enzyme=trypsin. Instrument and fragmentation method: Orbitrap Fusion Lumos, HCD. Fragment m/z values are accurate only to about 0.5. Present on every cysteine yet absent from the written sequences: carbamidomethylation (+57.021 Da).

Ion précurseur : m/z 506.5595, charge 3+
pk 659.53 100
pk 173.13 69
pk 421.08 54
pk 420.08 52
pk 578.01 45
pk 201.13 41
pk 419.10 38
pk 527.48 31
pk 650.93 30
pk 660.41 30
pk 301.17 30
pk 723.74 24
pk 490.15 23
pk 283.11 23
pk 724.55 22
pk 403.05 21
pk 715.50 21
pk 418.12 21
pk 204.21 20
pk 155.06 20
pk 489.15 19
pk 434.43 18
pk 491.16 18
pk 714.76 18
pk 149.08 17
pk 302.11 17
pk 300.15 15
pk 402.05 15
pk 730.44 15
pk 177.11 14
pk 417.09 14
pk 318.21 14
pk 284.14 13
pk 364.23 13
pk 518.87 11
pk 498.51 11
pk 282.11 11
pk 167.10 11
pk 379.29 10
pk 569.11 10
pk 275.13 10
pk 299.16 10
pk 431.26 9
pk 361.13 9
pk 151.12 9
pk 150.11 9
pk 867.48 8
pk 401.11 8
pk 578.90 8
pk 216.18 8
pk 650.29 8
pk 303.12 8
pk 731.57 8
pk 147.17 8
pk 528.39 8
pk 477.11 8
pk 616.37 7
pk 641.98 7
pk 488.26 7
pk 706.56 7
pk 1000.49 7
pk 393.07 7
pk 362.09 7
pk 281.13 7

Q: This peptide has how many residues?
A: Residue count: 14.

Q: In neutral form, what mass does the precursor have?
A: M = (m/z − 1.00728) × 3 = 1516.657 Da.

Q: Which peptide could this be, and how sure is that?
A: AEM(diox)TGEHNANLNGK, probability 0.90

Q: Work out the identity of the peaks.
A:
- 147.17: y1+
- 173.13: a2+
- 201.13: b2+
- 204.21: y2+
- 216.18: y4++
- 300.15: y3-H2O+
- 301.17: y3-NH3+
- 318.21: y3+
- 364.23: b3+
- 431.26: y4+
- 434.43: y8++
- 527.48: y10++
- 578.01: y11++
- 616.37: y6+
- 659.53: y12++
- 723.74: y13++
- 730.44: y7+
- 731.57: y7+ iso1
- 867.48: y8+